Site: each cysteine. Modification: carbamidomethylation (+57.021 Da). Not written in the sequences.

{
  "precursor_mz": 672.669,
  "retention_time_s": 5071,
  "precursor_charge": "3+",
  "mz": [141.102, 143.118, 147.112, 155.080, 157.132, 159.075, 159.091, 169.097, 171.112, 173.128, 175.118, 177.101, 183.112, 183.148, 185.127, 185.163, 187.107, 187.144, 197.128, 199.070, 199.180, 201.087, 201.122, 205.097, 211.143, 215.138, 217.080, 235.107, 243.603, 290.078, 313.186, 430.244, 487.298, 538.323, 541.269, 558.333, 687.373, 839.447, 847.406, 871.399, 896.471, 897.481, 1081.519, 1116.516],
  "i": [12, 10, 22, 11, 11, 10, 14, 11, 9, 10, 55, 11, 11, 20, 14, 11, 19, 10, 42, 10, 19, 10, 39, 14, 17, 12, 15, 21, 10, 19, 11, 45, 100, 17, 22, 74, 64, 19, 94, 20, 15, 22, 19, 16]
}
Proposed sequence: VPVLETAEGCICEAGAIAR (99%)
Formula: C84H142N24O29S2
Calculated mass: 2014.9816 Da
Matched intensity: 53%
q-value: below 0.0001
Source protein: Elongation factor 1-gamma (PANT1444_LOCUS3421, A0A7S0E794)
Location: 51-69
Peaks accounted for: internal-AI-CO (157.132), y1 (175.118), internal-AI (185.127), b2 (197.128), internal-AE (201.087), internal-CE (290.078), internal-AGAI (313.186), y5 (487.298), b5 (538.323), y6 (558.333), y7 (687.373), b8 (839.447), y8 (847.406), b9 (896.471)

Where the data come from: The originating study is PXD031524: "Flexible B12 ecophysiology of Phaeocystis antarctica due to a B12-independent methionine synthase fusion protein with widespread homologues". In terms of species, the sample is from Phaeocystis antarctica. Tryptic digests of culture proteins; trap and C18 reverse-phase nano-LC (140 min gradient) on a Q Exactive Orbitrap, data-dependent top-10 MS2, label-free. Protein cleavage by trypsin. For these measurements the instrument was Q Exactive.